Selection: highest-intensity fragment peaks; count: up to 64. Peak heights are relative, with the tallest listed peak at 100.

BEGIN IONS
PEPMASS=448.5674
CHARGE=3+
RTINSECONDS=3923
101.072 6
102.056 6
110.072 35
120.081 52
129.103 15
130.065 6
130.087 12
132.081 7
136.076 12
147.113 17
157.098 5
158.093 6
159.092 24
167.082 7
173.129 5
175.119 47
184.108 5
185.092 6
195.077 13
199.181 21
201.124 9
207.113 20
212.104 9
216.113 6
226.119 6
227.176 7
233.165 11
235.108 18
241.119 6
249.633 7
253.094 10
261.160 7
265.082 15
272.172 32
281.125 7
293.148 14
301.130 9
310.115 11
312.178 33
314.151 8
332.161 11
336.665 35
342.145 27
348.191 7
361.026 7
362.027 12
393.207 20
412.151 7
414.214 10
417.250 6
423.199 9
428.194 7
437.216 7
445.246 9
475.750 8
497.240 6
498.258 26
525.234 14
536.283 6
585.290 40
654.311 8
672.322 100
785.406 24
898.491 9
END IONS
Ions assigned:
110.072,imm(H)
120.081,imm(F)
157.098,int(PS-CO)
158.093,y1-NH3
159.092,imm(W)
167.082,int(PS-H2O)
173.129,int(IS-CO)
175.119,y1
184.108,a2
185.092,int(PS)
195.077,b2-NH3
199.181,int(LI-CO)
201.124,int(IS)
207.113,int(SF-CO)
212.104,b2
227.176,int(LI)
233.165,int(FL-CO)
235.108,int(SF)
241.119,y3-NH3^2+
249.633,y3^2+
261.160,int(FL)
281.125,b3-H2O
293.148,y4^2+
312.178,y2
314.151,int(PSF-H2O)
332.161,int(PSF)
336.665,y5^2+
348.191,int(SFL)
393.207,y6^2+
428.194,b4-H2O
445.246,int(PSFL)
498.258,y3
585.290,y4
654.311,y5-H2O
672.322,y5
785.406,y6
898.491,y7
Ranked matches:
- NPSFLISSWHR: firm
PTMs: none
Elemental formula: C62H90N18O16
Calculated mass: 1342.6782 Da
Mass error: +1.6 ppm
Matched intensity: 70%
Cleavages seen: 8 of 10
Taxon: Homo sapiens
Residues whose order the peaks leave open: N1-P2, S3-F4

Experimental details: The sample was obtained from Homo sapiens. Experimental condition: material: bladder tissue; method: LC-MS/MS, Q Exactive HF. Proteins were cut into peptides with trypsin. Fragmentation was done with HCD.